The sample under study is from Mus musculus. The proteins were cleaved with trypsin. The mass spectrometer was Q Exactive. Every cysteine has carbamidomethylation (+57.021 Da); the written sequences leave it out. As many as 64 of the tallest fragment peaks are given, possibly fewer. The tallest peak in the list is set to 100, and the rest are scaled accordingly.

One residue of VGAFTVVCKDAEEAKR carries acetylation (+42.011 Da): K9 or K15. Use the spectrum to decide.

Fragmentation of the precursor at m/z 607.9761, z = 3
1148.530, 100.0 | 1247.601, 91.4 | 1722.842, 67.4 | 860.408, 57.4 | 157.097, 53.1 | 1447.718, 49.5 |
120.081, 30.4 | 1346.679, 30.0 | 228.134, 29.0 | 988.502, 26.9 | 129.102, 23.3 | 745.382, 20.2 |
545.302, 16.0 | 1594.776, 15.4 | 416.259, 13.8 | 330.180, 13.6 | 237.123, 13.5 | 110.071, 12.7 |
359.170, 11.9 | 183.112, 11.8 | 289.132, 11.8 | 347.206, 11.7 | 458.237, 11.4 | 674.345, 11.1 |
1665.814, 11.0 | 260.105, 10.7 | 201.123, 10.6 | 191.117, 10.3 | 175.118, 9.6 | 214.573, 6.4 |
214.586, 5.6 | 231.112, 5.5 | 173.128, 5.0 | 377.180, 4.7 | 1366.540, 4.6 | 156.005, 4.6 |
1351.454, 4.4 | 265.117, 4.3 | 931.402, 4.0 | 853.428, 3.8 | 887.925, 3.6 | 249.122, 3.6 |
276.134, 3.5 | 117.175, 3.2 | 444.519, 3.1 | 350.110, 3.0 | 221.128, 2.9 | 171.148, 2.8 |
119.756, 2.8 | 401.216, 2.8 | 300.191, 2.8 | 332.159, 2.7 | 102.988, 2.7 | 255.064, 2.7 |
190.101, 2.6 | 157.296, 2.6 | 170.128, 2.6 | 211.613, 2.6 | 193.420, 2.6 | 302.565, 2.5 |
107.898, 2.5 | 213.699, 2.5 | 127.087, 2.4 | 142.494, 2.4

Modified at K15: VGAFTVVCKDAEEAK(ac)R. Ion evidence (y4 at 545.302, y6 at 745.382 and y7 at 860.408) fits K15, not K9.

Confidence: confident
Matched peaks: 175.118 -> y1, 416.259 -> y3, 545.302 -> y4, 674.345 -> y5, 745.382 -> y6, 860.408 -> y7, 988.502 -> y8, 1148.530 -> y9, 1247.601 -> y10, 1346.679 -> y11, 1447.718 -> y12, 1594.776 -> y13, 1665.814 -> y14, 1722.842 -> y15, 157.097 -> b2, 228.134 -> b3, 458.237 -> b5-H2O, 129.102 -> a2, 173.128 -> internal-TV-CO, 183.112 -> internal-TV-H2O, 201.123 -> internal-TV, 221.128 -> internal-FT-CO, 231.112 -> internal-FT-H2O, 249.122 -> internal-FT, 260.105 -> internal-VC, 276.134 -> internal-GAF, 289.132 -> internal-CK, 300.191 -> internal-TVV, 377.180 -> internal-GAFT, 120.081 -> imm(F)